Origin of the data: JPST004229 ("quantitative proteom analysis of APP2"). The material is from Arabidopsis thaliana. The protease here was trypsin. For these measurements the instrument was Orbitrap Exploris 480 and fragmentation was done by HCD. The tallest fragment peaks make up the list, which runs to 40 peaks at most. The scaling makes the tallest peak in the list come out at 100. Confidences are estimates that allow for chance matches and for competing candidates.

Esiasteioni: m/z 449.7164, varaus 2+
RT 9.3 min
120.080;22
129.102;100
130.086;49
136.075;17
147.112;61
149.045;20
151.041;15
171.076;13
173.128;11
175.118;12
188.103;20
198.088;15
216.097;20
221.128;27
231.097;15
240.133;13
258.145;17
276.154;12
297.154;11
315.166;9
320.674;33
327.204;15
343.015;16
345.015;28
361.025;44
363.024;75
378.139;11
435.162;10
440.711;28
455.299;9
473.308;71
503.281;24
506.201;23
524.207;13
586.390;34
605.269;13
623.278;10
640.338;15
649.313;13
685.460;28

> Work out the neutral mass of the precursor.
Take the m/z, subtract 1.00728, multiply what remains by 2, and you get 897.418 Da.

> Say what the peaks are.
{"y1-H2O": 129.10, "y1-NH3": 130.09, "y1": 147.11, "a2": 231.10, "y2-H2O": 258.15, "y2": 276.15, "y6(2+)": 320.67, "b3-H2O": 378.14, "b4-H2O": 435.16, "p-H2O(2+)": 440.71, "y5": 503.28, "b5-H2O": 506.20, "b5": 524.21, "b6-H2O": 605.27, "b6": 623.28, "y6": 640.34}

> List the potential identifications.
EEHGAVEK (confident)